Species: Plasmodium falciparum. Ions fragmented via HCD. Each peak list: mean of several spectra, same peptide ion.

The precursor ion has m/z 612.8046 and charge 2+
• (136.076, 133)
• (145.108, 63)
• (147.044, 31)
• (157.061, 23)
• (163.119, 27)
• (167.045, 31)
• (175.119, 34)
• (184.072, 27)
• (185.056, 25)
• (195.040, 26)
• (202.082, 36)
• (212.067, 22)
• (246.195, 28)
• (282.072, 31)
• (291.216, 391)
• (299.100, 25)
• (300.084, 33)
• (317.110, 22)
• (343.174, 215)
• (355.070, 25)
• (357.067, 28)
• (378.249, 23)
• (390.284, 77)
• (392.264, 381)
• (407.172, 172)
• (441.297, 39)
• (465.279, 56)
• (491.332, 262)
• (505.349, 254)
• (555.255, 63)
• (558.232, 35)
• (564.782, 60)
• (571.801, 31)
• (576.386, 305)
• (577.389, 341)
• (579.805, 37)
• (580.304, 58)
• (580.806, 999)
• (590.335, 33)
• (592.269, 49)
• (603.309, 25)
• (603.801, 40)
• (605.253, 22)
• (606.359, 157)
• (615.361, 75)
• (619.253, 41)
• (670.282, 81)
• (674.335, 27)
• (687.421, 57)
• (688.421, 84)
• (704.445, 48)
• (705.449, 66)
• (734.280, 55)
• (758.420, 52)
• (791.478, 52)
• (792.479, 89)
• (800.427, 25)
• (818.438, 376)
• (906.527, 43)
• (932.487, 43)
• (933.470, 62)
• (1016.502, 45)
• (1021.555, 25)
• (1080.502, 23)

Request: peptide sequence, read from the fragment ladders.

Precursor: m/z 612.8046; charge: 2+; neutral mass: 1223.595 Da.

Here is the y series, read from the C-terminus and starting from water plus a proton (19.018):
y1 291.216: +272.198 = K(+144.10)
y2 390.284: +99.068 = V
y3 491.332: +101.048 = T
y4 606.359: +115.027 = D
y6 818.438: +212.079 = possibly D + P
y7 933.470: +115.032 = D
Between the last y ion and the whole peptide (MH+): 291.13 = M(+15.99) with the terminal +144.10

b ladder (N-terminus first), start = proton (1.007):
b2 407.172: +406.165 = possibly D + M(+15.99), or M + M, after taking off the terminal +144.10
b4 619.253: +212.081 = possibly D + P
b5 734.280: +115.027 = D
Beyond the last b ion, up to the whole peptide (MH+, less water): 472.31 = a gap that this step does not resolve

Reading, N- to C-terminus: [+144.1021]-M[+15.9949]D{212.081}DTVK[+144.1021] (unresolved stretches are given as masses).

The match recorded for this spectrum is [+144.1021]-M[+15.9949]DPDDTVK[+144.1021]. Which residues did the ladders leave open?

212.081 = PD (calculated 212.080)
Total: 1223.595 Da calculated, 1223.595 Da from the precursor.

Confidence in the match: near certain
Peak identities: 145.108 [tag ion]; 291.216 [y1]; 343.174 [b2-64]; 390.284 [y2]; 407.172 [b2]; 491.332 [y3]; 555.255 [b4-64]; 580.806 [precursor-64(2+)]; 603.801 [precursor-18(2+)]; 606.359 [y4]; 619.253 [b4]; 670.282 [b5-64]; 734.280 [b5]; 800.427 [y6-18]; 818.438 [y6]; 933.470 [y7]